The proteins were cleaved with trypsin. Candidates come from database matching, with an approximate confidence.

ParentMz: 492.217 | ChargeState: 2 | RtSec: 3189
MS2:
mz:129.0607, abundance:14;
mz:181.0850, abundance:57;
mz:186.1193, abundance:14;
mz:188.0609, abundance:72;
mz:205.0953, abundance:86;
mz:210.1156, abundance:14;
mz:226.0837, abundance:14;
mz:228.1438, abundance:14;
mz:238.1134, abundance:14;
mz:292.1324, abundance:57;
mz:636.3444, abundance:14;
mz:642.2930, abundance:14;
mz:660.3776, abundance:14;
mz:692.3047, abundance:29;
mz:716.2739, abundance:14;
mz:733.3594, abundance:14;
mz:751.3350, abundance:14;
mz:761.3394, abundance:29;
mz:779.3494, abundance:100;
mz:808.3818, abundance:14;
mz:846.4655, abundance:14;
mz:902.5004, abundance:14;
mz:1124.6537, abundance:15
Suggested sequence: YC[Carbamidomethyl]PGTLSW
Match confidence: fairly confident
Mods: carbamidomethylation on C2
Intensity explained: 48%
Measured neutral mass: 982.419 Da
Peak labels: 205.10 (y1) | 292.13 (y2) | 692.30 (b6) | 779.35 (b7) | 761.34 (b7-H2O) | 751.34 (a7)